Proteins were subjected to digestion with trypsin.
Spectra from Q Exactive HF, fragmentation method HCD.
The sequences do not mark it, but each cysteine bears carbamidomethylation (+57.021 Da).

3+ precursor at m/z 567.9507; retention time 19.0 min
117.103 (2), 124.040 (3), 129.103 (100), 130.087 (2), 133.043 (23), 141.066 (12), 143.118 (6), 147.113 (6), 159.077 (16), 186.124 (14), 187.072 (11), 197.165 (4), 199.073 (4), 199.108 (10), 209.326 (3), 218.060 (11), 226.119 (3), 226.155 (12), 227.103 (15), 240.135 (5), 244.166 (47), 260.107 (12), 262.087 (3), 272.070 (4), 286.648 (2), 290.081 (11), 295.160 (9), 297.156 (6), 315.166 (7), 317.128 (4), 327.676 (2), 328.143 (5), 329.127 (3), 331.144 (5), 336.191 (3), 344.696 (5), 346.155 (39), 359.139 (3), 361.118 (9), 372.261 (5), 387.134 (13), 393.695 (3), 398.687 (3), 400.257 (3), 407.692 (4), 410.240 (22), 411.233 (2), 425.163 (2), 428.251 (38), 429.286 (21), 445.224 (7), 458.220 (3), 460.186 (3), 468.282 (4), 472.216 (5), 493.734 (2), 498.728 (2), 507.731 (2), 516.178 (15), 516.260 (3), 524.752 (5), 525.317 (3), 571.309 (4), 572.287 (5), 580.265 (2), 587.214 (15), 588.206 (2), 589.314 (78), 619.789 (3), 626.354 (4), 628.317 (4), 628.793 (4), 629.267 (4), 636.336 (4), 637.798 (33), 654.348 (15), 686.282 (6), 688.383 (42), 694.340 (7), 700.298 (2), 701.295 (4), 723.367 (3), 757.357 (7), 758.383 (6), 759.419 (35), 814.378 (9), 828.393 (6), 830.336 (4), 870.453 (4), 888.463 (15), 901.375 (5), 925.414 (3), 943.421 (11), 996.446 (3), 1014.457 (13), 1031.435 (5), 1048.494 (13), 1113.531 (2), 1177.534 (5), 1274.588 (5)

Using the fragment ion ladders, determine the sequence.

The 3+ precursor ion, m/z 567.9507, has neutral mass 1700.830 Da.

y ions read from the C-terminal end; the starting point is water plus a proton (19.018):
y1 147.113: +128.095 = K
y2 244.166: +97.053 = P
y3 372.261: +128.095 = K
y4 429.286: +57.025 = G
y5 589.314: +160.028 = C(+57.02)
y6 688.383: +99.069 = V
y7 759.419: +71.036 = A
y8 888.463: +129.044 = E
y9 1048.494: +160.031 = C(+57.02)
y10 1177.534: +129.040 = E
y11 1274.588: +97.054 = P
From the last y ion to the whole peptide (MH+): 427.25 = an unread stretch

Here is the b series, read from the N-terminus and starting from a proton (1.007):
b? 187.072: +186.065 = a gap that could be W, or A + D, or E + G
b? 315.166: +128.094 = K
b? 428.251: +113.085 = L/I
b? 654.348: +226.097 = a gap that could be E + P
b? 814.378: +160.030 = C(+57.02)
b? 943.421: +129.043 = E
b? 1014.457: +71.036 = A
b? 1113.531: +99.074 = V

These steps get as far as {186.065}KLPECEAVCGKPK, leaving the gaps open. Each L may be isoleucine.

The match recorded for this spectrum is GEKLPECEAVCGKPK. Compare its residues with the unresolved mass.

- GE: calculated 186.064, observed 186.065
Calculated mass 1700.823 Da; observed 1700.830 Da.

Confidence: firm, 99%
Peak labels: 129.103: y1-18 | 130.087: y1-17 | 133.043: imm C(cam) | 147.113: y1 | 159.077: a2 | 186.124: int GK | 187.072: b2 | 199.108: int PE-28 | 218.060: int CG | 226.155: y2-18 | 227.103: int PE | 244.166: y2 | 260.107: int VC | 262.087: int EC-28 | 272.070: int EC-18 | 286.648: y5-17(2+) | 290.081: int EC | 295.160: y5(2+) | 297.156: b3-18 | 315.166: b3 | 317.128: int VCG | 327.676: b6(2+) | 331.144: int AVC | 344.696: y6(2+) | 346.155: int CGK | 361.118: int CEA | 372.261: y3 | 387.134: int PEC | 398.687: b7-18(2+) | 400.257: a4 | 407.692: b7(2+) | 410.240: b4-18 | 428.251: b4 | 429.286: y4 | 445.224: int VCGK | 460.186: int CEAV | 468.282: int EKLP | 472.216: b8(2+) | 498.728: b9-18(2+) | 507.731: b9(2+) | 516.178: int PECE | 524.752: y9(2+) | 572.287: y5-17 | 580.265: y10-18(2+) | 587.214: int PECEA | 589.314: y5 | 626.354: a6 | 628.793: y11-18(2+) | 636.336: b6-18 | 637.798: y11(2+) | 654.348: b6 | 686.282: int PECEAV | 688.383: y6 | 694.340: y12(2+) | 758.383: y13(2+) | 759.419: y7 | 814.378: b7 | 870.453: y8-18 | 888.463: y8 | 925.414: b8-18 | 943.421: b8 | 996.446: b9-18 | 1014.457: b9 | 1048.494: y9 | 1113.531: b10 | 1177.534: y10 | 1274.588: y11